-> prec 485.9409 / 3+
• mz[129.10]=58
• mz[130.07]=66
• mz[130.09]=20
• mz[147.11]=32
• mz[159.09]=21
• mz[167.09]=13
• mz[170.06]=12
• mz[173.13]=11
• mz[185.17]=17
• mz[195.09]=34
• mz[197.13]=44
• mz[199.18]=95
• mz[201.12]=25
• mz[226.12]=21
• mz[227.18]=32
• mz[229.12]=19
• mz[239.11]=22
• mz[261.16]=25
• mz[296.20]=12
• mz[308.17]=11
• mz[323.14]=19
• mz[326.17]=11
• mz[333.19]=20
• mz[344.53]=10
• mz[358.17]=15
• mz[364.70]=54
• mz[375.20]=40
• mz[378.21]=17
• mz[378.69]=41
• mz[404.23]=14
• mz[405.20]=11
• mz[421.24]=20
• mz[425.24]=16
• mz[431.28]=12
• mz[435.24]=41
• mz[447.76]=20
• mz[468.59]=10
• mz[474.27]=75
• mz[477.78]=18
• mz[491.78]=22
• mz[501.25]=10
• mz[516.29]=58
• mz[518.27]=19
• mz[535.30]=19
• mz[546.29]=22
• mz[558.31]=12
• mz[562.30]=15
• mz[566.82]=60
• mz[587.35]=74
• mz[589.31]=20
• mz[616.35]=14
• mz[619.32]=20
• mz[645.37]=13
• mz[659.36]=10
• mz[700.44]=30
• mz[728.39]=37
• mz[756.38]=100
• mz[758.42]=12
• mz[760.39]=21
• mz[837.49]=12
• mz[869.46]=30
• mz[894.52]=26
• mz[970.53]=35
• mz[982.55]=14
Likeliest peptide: [Gln->pyro-Glu]-QLVTHGHLLVNNK (very strong)
Mass error: +1.0 ppm
Intensity explained: 69%
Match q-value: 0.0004
Precursor neutral mass: 1454.801 Da
Fragment annotation:
b7	756.38
int. LL-CO	199.18
y4	474.27
y5	587.35
y10^2+	566.82
y1-H2O	129.10
y9^2+	516.29
a2	197.13
b8^2+	435.24
b7^2+	378.69
y3	375.20
a7	728.39
int. HG	195.09
int. LL	227.18
y1	147.11
b8	869.46
y6	700.44
y8	894.52
int. VT	201.12
y2	261.16
int. TH	239.11
b9^2+	491.78
y1-NH3	130.09
b6	619.32
y8^2+	447.76
y10^3+	378.21
b4	425.24
b5	562.30
y3-NH3	358.17
y11^2+	616.35
b9	982.55
int. HG-CO	167.09
a3	296.20
y7	837.49
int. VT-CO	173.13
int. GHL	308.17

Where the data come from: The proteins were cleaved with trypsin. Note that the data were acquired on Q Exactive with HCD fragmentation.